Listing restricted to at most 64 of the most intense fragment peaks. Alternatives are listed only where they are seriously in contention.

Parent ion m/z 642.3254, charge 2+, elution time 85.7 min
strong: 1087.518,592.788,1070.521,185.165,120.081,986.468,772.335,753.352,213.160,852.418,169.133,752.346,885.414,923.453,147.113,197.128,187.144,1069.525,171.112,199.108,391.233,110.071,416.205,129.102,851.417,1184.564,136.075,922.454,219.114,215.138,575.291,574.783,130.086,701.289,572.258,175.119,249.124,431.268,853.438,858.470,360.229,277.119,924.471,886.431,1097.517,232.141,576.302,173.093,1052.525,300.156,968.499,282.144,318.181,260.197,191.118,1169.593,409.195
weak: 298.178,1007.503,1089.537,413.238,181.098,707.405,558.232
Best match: VPTTLAEYC[+45.9877]IK
Probability: 0.99
Not ruled out: none close
Molecular formula: C57H94N12O17S2
Explained intensity: 37%
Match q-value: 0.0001
Protein: E2 ubiquitin-conjugating enzyme (Ube2r2, B2RZ96)
Location: 183-193
Protein's organism: Rattus norvegicus
Neutral mass: 1282.636 Da
Residues the ladder does not order: A6-E7
Marked peaks:
m/z 129.102: y_1-H2O
m/z 130.086: y_1-NH3
m/z 136.075: imm. Y
m/z 147.113: y_1
m/z 169.133: a_2
m/z 197.128: b_2
m/z 260.197: y_2
m/z 282.144: int(PTT-H2O)
m/z 298.178: b_3
m/z 300.156: int(PTT)
m/z 409.195: y_3
m/z 413.238: int(PTTL)
m/z 572.258: y_4
m/z 592.788: y_10++
m/z 772.335: y_6
m/z 885.414: y_7
m/z 986.468: y_8
m/z 1087.518: y_9
m/z 1184.564: y_10

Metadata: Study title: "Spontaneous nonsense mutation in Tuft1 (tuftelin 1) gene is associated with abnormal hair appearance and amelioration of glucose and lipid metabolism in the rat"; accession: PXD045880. In terms of species, the sample is from Rattus norvegicus. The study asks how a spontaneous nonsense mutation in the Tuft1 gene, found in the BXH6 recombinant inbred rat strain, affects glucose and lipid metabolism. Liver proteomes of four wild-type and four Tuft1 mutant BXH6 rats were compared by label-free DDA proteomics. The sample: strain: BXH6 recombinant inbred; material: liver; genotype: Tuft1 nonsense mutant. Proteolysis: trypsin. MS instrument: Orbitrap Exploris 480 | fragmentation: HCD.